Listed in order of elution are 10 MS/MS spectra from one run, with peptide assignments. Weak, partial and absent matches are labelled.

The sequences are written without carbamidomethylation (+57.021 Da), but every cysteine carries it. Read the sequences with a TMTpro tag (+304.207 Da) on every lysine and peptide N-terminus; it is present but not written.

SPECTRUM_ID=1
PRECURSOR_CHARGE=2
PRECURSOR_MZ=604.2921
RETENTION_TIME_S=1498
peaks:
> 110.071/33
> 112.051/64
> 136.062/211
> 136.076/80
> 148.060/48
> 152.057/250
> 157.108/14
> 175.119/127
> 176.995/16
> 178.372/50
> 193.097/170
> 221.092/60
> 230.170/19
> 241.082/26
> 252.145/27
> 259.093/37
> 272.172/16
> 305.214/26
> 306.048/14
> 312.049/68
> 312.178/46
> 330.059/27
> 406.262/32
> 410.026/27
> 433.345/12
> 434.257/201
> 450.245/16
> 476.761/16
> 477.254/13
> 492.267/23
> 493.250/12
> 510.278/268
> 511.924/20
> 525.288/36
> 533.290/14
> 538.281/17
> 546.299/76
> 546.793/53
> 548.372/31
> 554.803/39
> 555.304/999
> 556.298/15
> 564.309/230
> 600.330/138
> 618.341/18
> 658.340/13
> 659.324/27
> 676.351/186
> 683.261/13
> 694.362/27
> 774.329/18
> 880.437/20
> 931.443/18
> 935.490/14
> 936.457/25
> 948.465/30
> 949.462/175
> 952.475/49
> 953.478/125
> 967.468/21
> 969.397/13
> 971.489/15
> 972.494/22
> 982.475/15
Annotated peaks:
- y_1 +R, 175.119
- y_2 +H, 312.178
- y_4 +PT, 510.278
- y_6 +PS(ph), 774.329
- b_1 +E, 434.257
- y_1-H2O, 157.108
- y_4-H2O, 492.267
- y_4-NH3, 493.250
- y_6-H3PO4, 676.351
- b_3-H3PO4, 600.330
- b_6-H3PO4, 935.490
- a_1, 406.262
- prec-H3PO4++, 555.304
- immonium H, 110.071
- tag ion, 305.214
Proposed sequence: EPS(ph)PTHR
Estimated confidence: high
Close rivals: EPS(ph)TPHR, very low
Another sequence also explains some of the peaks.
Intensity explained: 47%
Backbone bonds with an ion: 4 of 6

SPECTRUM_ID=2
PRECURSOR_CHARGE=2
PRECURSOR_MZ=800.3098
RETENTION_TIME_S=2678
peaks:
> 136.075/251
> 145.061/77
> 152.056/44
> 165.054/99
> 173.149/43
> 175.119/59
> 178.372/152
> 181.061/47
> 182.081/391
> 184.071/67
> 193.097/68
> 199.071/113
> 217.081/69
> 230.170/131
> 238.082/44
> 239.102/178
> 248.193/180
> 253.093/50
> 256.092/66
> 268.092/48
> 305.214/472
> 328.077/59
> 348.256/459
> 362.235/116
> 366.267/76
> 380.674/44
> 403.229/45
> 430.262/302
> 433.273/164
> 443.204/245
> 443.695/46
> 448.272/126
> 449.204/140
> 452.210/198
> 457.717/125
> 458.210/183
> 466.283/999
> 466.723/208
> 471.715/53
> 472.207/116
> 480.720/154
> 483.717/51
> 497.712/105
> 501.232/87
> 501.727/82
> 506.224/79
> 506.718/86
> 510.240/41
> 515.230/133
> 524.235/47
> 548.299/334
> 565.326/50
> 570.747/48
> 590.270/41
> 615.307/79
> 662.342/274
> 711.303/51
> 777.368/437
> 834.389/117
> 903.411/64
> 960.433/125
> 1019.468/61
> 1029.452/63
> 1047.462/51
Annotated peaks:
- y_1 +Y, 182.081
- y_2 +G, 239.102
- b_1 +G, 362.235
- b_2 +A, 433.273
- b_3 +D, 548.299
- b_4 +N, 662.342
- b_5 +D, 777.368
- b_6 +G, 834.389
- b_7-H3PO4, 903.411
- b_8-H3PO4, 960.433
- b_9-H3PO4, 1047.462
- immonium Y, 136.075
- tag ion, 305.214
Proposed sequence: GADNDGS(ph)GSESGY
Estimated confidence: very high
Close rivals: nothing close
Intensity explained: 33%
Backbone bonds with an ion: 8 of 12

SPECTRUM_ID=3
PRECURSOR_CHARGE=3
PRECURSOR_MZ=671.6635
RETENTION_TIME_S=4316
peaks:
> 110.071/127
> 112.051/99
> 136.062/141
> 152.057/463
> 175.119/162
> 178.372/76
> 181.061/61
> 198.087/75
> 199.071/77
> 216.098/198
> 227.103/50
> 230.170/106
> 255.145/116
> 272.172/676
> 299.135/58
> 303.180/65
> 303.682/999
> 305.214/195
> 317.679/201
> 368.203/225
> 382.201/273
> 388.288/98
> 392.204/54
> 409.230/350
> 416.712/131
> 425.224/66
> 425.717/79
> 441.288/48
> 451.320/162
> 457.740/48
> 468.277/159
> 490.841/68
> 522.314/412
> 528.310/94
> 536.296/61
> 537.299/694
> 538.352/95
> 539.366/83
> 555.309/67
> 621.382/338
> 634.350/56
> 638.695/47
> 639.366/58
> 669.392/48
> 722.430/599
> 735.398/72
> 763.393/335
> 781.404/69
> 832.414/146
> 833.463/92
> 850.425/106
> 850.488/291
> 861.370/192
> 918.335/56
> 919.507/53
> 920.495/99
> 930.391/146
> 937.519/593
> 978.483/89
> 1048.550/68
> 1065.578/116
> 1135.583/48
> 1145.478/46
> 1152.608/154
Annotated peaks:
- y_1 +R, 175.119
- y_2 +P, 272.172
- y_3 +H, 409.230
- y_4 +L, 522.314
- y_5 +V, 621.382
- y_6 +T, 722.430
- y_7 +Q, 850.488
- y_8 +S, 937.519
- y_9 +Q, 1065.578
- y_10 +S, 1152.608
- b_1 +Y, 468.277
- b_4 +S(ph)PE, 861.370
- y_2-NH3, 255.145
- y_3-NH3, 392.204
- y_7-NH3, 833.463
- y_8-H2O, 919.507
- y_8-NH3, 920.495
- y_9-NH3, 1048.550
- y_10-NH3, 1135.583
- b_2-H3PO4, 537.299
- b_3-H3PO4, 634.350
- b_4-H3PO4, 763.393
- b_5-H3PO4, 850.425
- b_5-H2O, 930.391
- b_6-H3PO4, 978.483
- b_7-H2O, 1145.478
- int SQ-H2O, 198.087
- int SQ, 216.098
- int PE, 227.103
- immonium H, 110.071
- tag ion, 305.214
Proposed sequence: YS(ph)PESQSQTVLHPR
Estimated confidence: very high
Close rivals: nothing close
Intensity explained: 60%
Backbone bonds with an ion: 11 of 13

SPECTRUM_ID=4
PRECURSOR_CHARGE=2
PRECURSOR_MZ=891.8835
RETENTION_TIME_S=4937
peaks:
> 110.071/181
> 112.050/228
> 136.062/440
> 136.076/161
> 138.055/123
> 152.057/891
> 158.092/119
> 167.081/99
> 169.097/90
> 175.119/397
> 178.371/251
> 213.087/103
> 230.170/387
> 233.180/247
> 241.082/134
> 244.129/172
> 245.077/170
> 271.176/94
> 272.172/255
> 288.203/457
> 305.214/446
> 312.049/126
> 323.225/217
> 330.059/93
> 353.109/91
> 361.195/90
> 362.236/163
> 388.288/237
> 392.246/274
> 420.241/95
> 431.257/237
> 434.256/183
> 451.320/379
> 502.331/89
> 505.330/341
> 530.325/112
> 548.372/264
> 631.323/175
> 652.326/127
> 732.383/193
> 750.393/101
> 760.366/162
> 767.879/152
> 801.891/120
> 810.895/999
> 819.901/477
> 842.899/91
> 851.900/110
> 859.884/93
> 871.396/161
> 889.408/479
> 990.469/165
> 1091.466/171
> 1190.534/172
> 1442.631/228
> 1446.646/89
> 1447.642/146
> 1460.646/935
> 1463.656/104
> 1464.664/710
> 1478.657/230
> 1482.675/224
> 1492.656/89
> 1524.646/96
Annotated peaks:
- y_1 +R, 175.119
- y_2 +L, 288.203
- b_1 +G, 362.236
- y_1-NH3, 158.092
- y_2-NH3, 271.176
- y_5-CH4SO, 631.323
- y_6-CH4SO, 760.366
- y_7-CH4SO, 889.408
- y_9-CH4SO, 1091.466
- y_10-CH4SO, 1190.534
- b_2-H3PO4, 431.257
- b_3-H3PO4, 530.325
- b_5-H3PO4, 732.383
- b_7-H3PO4, 990.469
- prec-H3PO4++, 842.899
- prec-CH4SO++, 859.884
- tag ion, 305.214
Proposed sequence: GS(ph)VSDEEM(ox)MELR
Estimated confidence: moderate
Close rivals: GSVS(ph)DEEM(ox)MELR, very low; GSVS(ph)DEEMM(ox)ELR, very low
These differ only in where the modification sits.

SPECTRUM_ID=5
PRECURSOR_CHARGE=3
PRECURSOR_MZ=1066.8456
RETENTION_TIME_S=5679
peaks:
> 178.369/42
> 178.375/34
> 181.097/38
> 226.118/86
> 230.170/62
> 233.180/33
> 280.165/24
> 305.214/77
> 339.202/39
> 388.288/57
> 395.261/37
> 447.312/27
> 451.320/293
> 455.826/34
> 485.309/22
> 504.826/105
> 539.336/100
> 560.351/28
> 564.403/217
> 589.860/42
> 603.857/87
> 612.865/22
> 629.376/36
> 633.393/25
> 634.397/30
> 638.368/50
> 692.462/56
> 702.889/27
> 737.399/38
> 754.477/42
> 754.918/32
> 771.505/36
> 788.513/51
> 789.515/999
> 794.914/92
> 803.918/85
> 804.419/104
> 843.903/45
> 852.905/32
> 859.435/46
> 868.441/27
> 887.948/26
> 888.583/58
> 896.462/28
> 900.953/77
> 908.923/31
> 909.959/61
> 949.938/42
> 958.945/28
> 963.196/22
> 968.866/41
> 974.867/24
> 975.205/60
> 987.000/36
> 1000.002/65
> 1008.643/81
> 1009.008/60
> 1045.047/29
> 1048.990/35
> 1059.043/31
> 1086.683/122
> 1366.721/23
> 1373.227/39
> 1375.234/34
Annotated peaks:
- y_1 +K, 451.320
- y_2 +L, 564.403
- y_3 +Q, 692.462
- y_4 +P, 789.515
- y_4++, 395.261
- y_5 +V, 888.583
- y_7 +PT, 1086.683
- b_2++ +KR, 447.312
- b_3 +D, 1008.643
- b_3++, 504.826
- y_4-H2O, 771.505
- b_4-H3PO4++, 539.336
- b_5-H3PO4++, 603.857
- b_9-H3PO4++, 852.905
- int PQ, 226.118
- int PQL, 339.202
- tag ion, 305.214
Proposed sequence: KRDS(ph)ESES(ph)DET(ph)PTVPQLK
Estimated confidence: low
Close rivals: KRDS(ph)ES(ph)ESDET(ph)PTVPQLK, low
These differ only in where the modification sits.

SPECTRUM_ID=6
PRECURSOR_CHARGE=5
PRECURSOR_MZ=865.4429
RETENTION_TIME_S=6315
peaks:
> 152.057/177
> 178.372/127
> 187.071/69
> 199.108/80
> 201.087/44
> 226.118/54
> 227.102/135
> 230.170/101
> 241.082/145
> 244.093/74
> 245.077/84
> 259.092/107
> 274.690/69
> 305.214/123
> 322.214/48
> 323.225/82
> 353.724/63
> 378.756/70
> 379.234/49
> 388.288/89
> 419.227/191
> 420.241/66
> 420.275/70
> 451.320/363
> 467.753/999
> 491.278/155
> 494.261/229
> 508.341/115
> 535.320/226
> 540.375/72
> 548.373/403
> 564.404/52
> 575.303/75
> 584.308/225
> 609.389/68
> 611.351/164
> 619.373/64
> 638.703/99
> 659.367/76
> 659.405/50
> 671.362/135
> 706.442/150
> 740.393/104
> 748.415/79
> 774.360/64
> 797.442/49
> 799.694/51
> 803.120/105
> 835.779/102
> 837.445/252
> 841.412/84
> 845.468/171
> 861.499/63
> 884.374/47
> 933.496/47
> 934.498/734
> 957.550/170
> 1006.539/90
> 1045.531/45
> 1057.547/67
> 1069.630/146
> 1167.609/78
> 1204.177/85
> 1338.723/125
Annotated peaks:
- y_1 +K, 451.320
- y_2 +C, 611.351
- y_3 +E, 740.393
- y_4 +P, 837.445
- y_4++, 419.227
- y_5 +P, 934.498
- y_5++, 467.753
- b_7, 1167.609
- b_7++, 584.308
- b_12++, 1006.539
- b_12+++, 671.362
- b_16+++, 797.442
- b_17+++ +D, 835.779
- y_6-NH3, 1045.531
- b_3-H3PO4++, 322.214
- b_4-H3PO4++, 378.756
- b_7-H3PO4, 1069.630
- b_7-H3PO4++, 535.320
- b_7-H2O++, 575.303
- b_11-NH3++, 933.496
- b_12-H3PO4++, 957.550
- b_17-H3PO4++, 1204.177
- int GE, 187.071
- int TP, 199.108
- int EA, 201.087
- int QP, 226.118
- int PE, 227.102
- int GGE, 244.093
- int PPAL, 379.234
- int PPALD, 494.261
- int EKG, 619.373
- int PEK, 659.405
- int EKGE, 748.415
- int PEKGE, 845.468
- tag ion, 305.214
Proposed sequence: RLS(ph)LTPDPEKGEPPALDPESQGGEAQPPECK isolated at M+1
Estimated confidence: high
Close rivals: nothing close
Intensity explained: 65%
Backbone bonds with an ion: 9 of 30

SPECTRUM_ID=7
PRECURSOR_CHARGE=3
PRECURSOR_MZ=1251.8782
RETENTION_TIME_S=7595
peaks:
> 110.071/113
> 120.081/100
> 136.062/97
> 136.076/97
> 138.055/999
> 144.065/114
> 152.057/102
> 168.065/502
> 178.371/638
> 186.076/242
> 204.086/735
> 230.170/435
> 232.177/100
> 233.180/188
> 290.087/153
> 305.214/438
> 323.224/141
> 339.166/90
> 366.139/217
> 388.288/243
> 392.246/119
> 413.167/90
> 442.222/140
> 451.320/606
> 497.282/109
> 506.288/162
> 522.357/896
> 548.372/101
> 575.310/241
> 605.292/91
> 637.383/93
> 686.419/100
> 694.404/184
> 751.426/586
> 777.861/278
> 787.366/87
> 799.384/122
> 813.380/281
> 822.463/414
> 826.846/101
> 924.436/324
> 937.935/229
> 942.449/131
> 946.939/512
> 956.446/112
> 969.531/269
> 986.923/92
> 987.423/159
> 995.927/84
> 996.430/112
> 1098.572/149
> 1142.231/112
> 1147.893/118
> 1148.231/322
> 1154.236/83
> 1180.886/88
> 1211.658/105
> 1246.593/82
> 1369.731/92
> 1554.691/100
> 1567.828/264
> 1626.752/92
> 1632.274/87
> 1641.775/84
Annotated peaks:
- y_1 +K, 451.320
- y_2 +A, 522.357
- y_3 +D, 637.383
- y_4 +G, 694.404
- y_5 +G, 751.426
- y_6 +A, 822.463
- y_7 +F, 969.531
- y_8 +E, 1098.572
- y_9 +L, 1211.658
- y_11 +GT, 1369.731
- y_13 +PT, 1567.828
- b_1 +S, 392.246
- b_2 +N, 506.288
- b_3-H3PO4, 575.310
- b_6-H3PO4, 924.436
- b_8-H3PO4++, 605.292
- b_11-H3PO4++, 826.846
- immonium F, 120.081
- tag ion, 305.214
Proposed sequence: SNS(ph)FSDEREFS(ph)APST(ph)PTGTLEFAGGDAK
Estimated confidence: low
Close rivals: SNS(ph)FSDEREFS(ph)APS(ph)TPTGTLEFAGGDAK, very low; SNSFS(ph)DEREFS(ph)APST(ph)PTGTLEFAGGDAK, very low; SNSFS(ph)DEREFS(ph)APS(ph)TPTGTLEFAGGDAK, very low
These differ only in where the modification sits.

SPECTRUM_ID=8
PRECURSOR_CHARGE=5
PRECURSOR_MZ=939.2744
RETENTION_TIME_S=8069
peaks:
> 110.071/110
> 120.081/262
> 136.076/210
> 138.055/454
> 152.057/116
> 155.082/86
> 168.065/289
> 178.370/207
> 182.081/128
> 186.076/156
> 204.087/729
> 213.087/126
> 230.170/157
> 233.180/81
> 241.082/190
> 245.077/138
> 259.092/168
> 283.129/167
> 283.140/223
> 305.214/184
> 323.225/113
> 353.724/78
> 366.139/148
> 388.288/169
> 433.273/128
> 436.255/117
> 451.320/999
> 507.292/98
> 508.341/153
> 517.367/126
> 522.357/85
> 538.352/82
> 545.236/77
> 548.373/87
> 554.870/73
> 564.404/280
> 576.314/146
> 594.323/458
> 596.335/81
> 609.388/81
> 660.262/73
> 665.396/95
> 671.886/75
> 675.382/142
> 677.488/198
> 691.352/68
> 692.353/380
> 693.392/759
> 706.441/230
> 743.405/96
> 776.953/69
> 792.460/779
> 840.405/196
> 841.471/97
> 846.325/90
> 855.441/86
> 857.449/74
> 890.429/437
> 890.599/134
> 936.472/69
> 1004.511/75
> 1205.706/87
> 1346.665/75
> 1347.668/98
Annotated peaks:
- y_1 +K, 451.320
- y_2 +L, 564.404
- y_3 +L, 677.488
- y_6 +GGV, 890.599
- y_9 +AED, 1205.706
- y_10++ +H, 671.886
- y_12++ +PI, 776.953
- b_1 +M, 436.255
- b_2 +A, 507.292
- b_3 +S, 594.323
- b_4 +V, 693.392
- b_5 +V, 792.460
- b_3-H2O, 576.314
- b_4-H2O, 675.382
- a_4, 665.396
- int PGQ, 283.140
- int PGQFD, 545.236
- int PGQFDD, 660.262
- immonium H, 110.071
- immonium F, 120.081
- tag ion, 305.214
Proposed sequence: MASVVPGQFDDADS(ph)SDSENKELQPIHAEDGGVLLK isolated at M+1
Estimated confidence: very low
Close rivals: MASVVPGQFDDADSS(ph)DSENKELQPIHAEDGGVLLK isolated at M+1, very low; MASVVPGQFDDADSSDS(ph)ENKELQPIHAEDGGVLLK isolated at M+1, very low
These differ only in where the modification sits.

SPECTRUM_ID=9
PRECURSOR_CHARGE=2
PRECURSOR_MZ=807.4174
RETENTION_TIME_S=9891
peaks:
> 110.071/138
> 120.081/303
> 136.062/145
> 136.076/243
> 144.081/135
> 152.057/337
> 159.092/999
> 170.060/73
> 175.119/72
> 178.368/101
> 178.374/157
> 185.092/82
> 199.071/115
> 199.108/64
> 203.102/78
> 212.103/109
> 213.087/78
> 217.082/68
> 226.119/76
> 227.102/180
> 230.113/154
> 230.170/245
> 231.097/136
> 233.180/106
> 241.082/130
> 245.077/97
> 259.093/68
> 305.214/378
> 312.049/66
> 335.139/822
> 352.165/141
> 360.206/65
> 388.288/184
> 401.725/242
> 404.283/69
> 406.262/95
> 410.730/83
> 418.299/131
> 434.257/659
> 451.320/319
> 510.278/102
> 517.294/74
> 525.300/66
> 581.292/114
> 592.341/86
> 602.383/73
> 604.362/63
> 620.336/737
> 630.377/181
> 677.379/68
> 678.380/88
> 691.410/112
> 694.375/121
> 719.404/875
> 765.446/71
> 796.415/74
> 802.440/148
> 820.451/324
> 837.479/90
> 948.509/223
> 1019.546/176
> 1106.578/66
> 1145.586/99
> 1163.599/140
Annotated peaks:
- y_2 +WF, 352.165
- b_1 +E, 434.257
- b_2 +W, 620.336
- b_3 +V, 719.404
- b_4 +T, 820.451
- b_5 +Q, 948.509
- b_6 +A, 1019.546
- b_7 +S, 1106.578
- b_8 +G, 1163.599
- b_4-H2O, 802.440
- b_8-H2O, 1145.586
- a_1, 406.262
- a_2, 592.341
- a_3, 691.410
- int TQ-H2O, 212.103
- int TQ, 230.113
- immonium F, 120.081
- immonium W, 159.092
- tag ion, 305.214
Proposed sequence: EWVTQASGVWF
Estimated confidence: very high
Close rivals: nothing close
Intensity explained: 49%
Backbone bonds with an ion: 9 of 10

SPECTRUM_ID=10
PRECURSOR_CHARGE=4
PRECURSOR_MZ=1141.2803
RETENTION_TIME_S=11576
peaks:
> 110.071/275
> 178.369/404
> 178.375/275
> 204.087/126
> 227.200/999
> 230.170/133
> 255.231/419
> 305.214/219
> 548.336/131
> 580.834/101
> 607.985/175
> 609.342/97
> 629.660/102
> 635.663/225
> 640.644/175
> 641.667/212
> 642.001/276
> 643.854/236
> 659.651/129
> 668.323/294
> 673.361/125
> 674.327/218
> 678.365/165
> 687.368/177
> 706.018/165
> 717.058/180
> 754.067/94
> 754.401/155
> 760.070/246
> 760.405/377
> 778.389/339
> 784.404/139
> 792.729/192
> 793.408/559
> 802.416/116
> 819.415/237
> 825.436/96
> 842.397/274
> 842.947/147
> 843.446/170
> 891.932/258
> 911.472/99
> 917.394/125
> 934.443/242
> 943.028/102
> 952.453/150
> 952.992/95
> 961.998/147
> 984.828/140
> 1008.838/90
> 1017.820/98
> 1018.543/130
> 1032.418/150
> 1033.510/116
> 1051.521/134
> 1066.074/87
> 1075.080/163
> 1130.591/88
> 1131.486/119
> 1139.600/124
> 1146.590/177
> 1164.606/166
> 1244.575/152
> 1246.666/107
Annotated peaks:
- b_5, 778.389
- b_8++ +LLR, 580.834
- b_9++ +G, 609.342
- b_13++, 842.397
- b_14++ +V, 891.932
- b_15+++ +H, 640.644
- b_16+++ +T, 674.327
- b_19+++ +LLE, 792.729
- y_5-H3PO4, 917.394
- y_6-H3PO4, 1032.418
- y_7-H3PO4, 1131.486
- y_8-H3PO4, 1244.575
- b_10-H3PO4++, 643.854
- b_11-H3PO4++, 687.368
- b_13-H3PO4++, 793.408
- b_14-H3PO4++, 842.947
- b_15-H3PO4++, 911.472
- b_16-H3PO4++, 961.998
- b_17-H3PO4++, 1018.543
- b_18-H3PO4++, 1075.080
- b_19-H3PO4++, 1139.600
- b_21-H3PO4++, 1246.666
- immonium H, 110.071
- tag ion, 305.214
- b_14-H3PO4++ M+1, 843.446
Proposed sequence: GEATDLLRGS(ph)SPDVHTLLEITEESDAVLVDKS(ph)DS(ph)D
Estimated confidence: low
Close rivals: GEATDLLRGSS(ph)PDVHTLLEITEESDAVLVDKS(ph)DS(ph)D, very low; GEATDLLRGS(ph)SPDVHTLLEITEES(ph)DAVLVDKSDS(ph)D, very low
These differ only in where the modification sits.

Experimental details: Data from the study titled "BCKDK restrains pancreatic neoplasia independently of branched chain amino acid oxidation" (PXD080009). This one is from Mus musculus. Recorded for this sample: material: pancreas tissue; extract: phosphopeptide enrichment (Fe-NTA). The peptides come from proteins digested with trypsin. The peptide ions were fragmented by HCD; the mass spectrometer was Orbitrap Fusion Lumos.